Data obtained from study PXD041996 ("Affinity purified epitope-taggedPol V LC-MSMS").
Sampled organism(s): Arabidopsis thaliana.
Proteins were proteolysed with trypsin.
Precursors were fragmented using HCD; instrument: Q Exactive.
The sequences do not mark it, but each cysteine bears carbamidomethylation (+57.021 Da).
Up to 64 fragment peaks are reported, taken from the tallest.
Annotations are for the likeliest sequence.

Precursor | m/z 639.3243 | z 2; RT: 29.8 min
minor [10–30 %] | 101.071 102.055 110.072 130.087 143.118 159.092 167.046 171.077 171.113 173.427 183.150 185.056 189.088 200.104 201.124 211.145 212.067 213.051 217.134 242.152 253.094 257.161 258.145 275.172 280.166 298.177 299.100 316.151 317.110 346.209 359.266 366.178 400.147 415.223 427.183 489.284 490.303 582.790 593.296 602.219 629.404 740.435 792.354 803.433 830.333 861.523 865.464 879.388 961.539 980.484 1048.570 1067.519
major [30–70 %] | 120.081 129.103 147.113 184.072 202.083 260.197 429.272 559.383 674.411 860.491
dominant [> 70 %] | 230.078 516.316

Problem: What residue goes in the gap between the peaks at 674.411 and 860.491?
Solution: Gap 186.080: tryptophan (W), residue mass 186.079.

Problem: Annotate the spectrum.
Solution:
147.113,y1
260.197,y2
359.266,y3
559.383,y5
674.411,y6
860.491,y7
961.539,y8
1048.570,y9
230.078,b2
317.110,b3
129.103,y1-H2O
130.087,y1-NH3
212.067,b2-H2O
213.051,b2-NH3
299.100,b3-H2O
400.147,b4-H2O
202.083,a2
316.151,internal-DSL
415.223,internal-DSLV
159.092,Imm-W

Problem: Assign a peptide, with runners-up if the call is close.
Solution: NDSTWDSLVLK
Confidence: high, 99%